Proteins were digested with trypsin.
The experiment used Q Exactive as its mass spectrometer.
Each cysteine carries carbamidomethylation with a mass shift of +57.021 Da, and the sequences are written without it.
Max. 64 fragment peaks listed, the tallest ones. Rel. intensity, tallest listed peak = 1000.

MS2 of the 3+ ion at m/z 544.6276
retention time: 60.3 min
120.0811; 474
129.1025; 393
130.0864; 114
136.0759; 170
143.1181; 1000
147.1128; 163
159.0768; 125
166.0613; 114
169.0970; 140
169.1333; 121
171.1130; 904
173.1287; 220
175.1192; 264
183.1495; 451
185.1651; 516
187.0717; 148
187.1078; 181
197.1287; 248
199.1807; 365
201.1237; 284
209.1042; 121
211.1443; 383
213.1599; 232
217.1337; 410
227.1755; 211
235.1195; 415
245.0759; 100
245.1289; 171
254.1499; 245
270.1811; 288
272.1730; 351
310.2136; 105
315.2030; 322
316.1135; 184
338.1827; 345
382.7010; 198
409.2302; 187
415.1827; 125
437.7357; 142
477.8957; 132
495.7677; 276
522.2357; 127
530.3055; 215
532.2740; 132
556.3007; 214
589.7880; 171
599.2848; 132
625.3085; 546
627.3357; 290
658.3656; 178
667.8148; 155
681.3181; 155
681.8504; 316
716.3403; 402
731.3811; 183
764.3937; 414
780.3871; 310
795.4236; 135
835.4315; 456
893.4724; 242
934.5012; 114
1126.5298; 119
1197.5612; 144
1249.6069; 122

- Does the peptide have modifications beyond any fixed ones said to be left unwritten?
  No modification to report.

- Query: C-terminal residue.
  Arginine (R)

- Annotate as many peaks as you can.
  * 120.0811 = Imm-F
* 143.1181 = a(2)
* 171.1130 = b(2)
* 175.1192 = y(1)
* 270.1811 = b(3)
* 272.1730 = y(2)
* 316.1135 = int(ADE)
* 382.7010 = y(6)^2
* 409.2302 = y(3)
* 415.1827 = int(ADEV)
* 532.2740 = y(9)^2
* 556.3007 = y(4)
* 589.7880 = y(10)^2
* 625.3085 = y(11)^2
* 627.3357 = y(5)
* 681.8504 = y(12)^2
* 731.3811 = y(13)^2
* 764.3937 = y(6)
* 835.4315 = y(7)
* 934.5012 = y(8)
* 1249.6069 = y(11)

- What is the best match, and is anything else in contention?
  AVVIADEVAHAFHPR
Certainty: 0.99
Alternative assignments: n/a

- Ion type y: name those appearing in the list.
  y1, y2, y3, y4, y5, y6, y7, y8, y9, y10, y11, y12 and y13.

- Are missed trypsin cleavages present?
  It has none.

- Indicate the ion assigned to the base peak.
  m/z 143.1181 represents a(2), namely the first 2 residues (AV), charge 1+, minus CO.